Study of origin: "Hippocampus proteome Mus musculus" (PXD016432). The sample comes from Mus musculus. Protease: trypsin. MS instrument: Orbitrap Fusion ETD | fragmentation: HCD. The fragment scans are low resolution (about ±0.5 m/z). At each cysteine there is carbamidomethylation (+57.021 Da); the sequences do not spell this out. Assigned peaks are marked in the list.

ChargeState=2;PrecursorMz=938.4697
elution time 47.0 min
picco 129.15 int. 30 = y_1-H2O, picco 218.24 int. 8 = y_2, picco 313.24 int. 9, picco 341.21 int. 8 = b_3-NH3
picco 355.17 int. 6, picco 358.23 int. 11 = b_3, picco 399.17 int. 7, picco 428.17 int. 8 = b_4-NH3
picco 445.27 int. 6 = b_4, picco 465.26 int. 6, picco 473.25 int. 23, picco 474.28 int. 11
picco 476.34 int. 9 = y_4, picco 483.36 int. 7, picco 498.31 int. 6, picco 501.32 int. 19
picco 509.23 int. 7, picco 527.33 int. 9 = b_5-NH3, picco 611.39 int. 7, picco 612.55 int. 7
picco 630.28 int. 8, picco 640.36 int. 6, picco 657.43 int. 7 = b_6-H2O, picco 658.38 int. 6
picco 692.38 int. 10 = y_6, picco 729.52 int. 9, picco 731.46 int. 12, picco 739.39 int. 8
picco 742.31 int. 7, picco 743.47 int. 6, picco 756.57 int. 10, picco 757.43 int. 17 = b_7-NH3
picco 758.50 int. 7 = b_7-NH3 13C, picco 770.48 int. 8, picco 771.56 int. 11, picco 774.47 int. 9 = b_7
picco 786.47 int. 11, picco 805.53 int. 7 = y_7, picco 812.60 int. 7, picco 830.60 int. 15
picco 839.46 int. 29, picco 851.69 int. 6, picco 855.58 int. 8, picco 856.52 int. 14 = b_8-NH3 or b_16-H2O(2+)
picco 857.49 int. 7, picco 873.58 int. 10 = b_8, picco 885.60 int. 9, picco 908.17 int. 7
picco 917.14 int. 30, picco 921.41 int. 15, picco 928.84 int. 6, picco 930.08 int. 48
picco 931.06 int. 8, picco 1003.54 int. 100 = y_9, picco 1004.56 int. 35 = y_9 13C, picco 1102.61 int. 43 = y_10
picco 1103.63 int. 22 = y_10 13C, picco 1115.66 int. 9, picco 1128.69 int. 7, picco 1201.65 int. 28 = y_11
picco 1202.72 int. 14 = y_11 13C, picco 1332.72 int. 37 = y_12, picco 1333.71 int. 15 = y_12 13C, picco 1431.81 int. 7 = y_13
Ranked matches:
  K[Carbamyl]GESVMVVPTLSEEEAK (45%)
  [Carbamyl]-KGESVMVVPTLSEEEAK (35%)
Positional isomers that this scan does not fully resolve.
Organism: Mus musculus